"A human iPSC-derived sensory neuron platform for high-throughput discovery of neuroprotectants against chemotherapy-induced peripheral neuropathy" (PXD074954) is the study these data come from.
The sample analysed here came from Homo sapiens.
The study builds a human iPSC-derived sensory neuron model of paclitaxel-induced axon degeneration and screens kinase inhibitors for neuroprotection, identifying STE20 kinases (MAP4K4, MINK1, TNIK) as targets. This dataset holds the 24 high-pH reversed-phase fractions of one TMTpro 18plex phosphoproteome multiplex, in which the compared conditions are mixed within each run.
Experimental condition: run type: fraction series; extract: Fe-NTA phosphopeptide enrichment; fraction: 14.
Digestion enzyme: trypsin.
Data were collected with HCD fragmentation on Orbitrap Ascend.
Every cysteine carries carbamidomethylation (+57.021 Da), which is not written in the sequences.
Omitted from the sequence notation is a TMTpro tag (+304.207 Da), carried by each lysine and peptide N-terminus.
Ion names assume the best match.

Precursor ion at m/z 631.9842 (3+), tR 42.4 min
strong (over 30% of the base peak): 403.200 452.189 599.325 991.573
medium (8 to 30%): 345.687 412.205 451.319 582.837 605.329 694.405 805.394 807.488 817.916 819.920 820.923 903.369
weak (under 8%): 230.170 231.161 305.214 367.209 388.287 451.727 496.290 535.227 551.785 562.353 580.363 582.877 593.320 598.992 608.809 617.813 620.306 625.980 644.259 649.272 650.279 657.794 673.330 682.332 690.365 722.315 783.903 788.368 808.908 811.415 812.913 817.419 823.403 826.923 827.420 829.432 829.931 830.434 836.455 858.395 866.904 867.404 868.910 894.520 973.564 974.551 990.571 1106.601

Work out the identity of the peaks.
451.319 = y1; 580.363 = y2; 694.405 = y3; 807.488 = y4; 894.520 = y5; 991.573 = y6; 496.290 = y6++; 1106.601 = y7; 231.161 = b1++; 903.369 = b4; 452.189 = b4++; 657.794 = b8++; 722.315 = b9++; 562.353 = y2-H2O; 973.564 = y6-H2O; 974.551 = y6-NH3; 690.365 = b3-H3PO4; 345.687 = b3-H3PO4++; 805.394 = b4-H3PO4; 403.200 = b4-H3PO4++; 451.727 = b5-H3PO4++; 535.227 = b6-H2O++; 551.785 = b7-H3PO4++; 608.809 = b8-H3PO4++; 673.330 = b9-H3PO4++; 599.325 = parent-H3PO4+++; 625.980 = parent-H2O+++; 305.214 = whole tag

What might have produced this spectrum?
1. RCS[+79.9663]DPSLNEK 0.99

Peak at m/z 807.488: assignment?
The identity of the m/z 807.488 peak is y4: the last 4 residues (LNEK), charge 1+.

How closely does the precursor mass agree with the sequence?
From the calculated m/z, 631.9844, an error of -0.3 ppm follows.